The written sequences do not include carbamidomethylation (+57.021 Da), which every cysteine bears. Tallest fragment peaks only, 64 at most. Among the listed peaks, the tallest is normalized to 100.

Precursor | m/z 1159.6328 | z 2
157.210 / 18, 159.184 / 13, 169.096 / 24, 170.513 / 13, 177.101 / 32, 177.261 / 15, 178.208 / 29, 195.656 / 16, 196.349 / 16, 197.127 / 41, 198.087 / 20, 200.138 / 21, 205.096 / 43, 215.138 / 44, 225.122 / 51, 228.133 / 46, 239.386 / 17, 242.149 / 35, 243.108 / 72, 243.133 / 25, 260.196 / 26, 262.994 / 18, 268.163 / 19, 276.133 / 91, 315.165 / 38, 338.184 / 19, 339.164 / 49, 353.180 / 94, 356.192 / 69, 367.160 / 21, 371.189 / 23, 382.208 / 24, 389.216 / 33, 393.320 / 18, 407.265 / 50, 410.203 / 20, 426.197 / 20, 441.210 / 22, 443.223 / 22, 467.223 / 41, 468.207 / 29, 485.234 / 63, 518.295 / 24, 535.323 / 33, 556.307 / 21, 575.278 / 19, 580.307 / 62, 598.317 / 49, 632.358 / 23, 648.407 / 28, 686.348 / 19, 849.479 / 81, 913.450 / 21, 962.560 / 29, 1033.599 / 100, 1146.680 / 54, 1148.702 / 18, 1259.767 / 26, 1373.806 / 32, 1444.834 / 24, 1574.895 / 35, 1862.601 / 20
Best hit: EIQNLFEANLIALSNLQFIK
P(correct): 99%
Chemical formula: C107H172N26O31
Calculated monoisotopic mass: 2317.2682 Da
Cleavages seen: 15 of 19
From protein: DUF5655 domain-containing protein (Fjoh_4398, A5FBL6)
Observed mass: 2317.251 Da
Residues the ladder does not order: E1-I2, F6-E7, S14-N15, I19-K20
Ion assignments: 200.14: NL-CO internal | 215.14: a2 | 225.12: b2-H2O | 228.13: NL internal | 242.15: IQ internal | 243.11: QN internal | 243.13: b2 | 260.20: y2 | 276.13: QF internal | 315.17: LSN internal | 353.18: b3-H2O | 356.19: IQN internal | 371.19: b3 | 389.22: LQF internal | 407.27: y3 | 443.22: SNLQ internal | 467.22: b4-H2O | 468.21: b4-NH3 | 485.23: b4 | 518.30: y4-NH3 | 535.32: y4 | 580.31: b5-H2O | 598.32: b5 | 648.41: y5 | 849.48: y7 | 962.56: y8 | 1033.60: y9 | 1146.68: y10 | 1259.77: y11 | 1373.81: y12 | 1444.83: y13

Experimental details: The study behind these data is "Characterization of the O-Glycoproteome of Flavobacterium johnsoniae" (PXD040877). In terms of species, the sample is from Flavobacterium johnsoniae UW101. Recorded for this sample: strain: UW101; material: soluble fraction; extract: SDS-PAGE gel bands, trypsin digest. Proteins were proteolysed with trypsin. Instrument used: Orbitrap Fusion Lumos.